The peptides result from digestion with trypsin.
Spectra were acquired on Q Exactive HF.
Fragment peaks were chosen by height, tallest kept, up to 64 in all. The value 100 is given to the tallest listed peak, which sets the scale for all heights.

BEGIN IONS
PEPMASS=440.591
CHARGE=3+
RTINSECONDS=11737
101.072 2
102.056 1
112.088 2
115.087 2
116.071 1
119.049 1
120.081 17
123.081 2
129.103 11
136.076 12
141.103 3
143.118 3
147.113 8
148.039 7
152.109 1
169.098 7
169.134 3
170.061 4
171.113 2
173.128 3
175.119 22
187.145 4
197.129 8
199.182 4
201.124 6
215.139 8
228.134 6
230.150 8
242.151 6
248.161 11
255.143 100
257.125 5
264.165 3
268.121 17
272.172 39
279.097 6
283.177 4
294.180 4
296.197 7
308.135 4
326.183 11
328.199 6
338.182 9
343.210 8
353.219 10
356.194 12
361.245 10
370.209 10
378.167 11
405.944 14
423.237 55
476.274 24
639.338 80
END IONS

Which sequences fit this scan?
1. GAVGALLVYDITK 0.99

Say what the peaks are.
101.07 (a(2)) | 116.07 (y(2)-17^2) | 129.10 (y(1)-18) | 136.08 (imm(Y)) | 147.11 (y(1)) | 228.13 (b(3)) | 230.15 (y(2)-18) | 242.15 (internal GAL) | 248.16 (y(2)) | 328.20 (a(5)) | 338.18 (b(5)-18) | 356.19 (b(5)) | 361.25 (y(3)) | 378.17 (internal VYD) | 476.27 (y(4)) | 639.34 (y(5))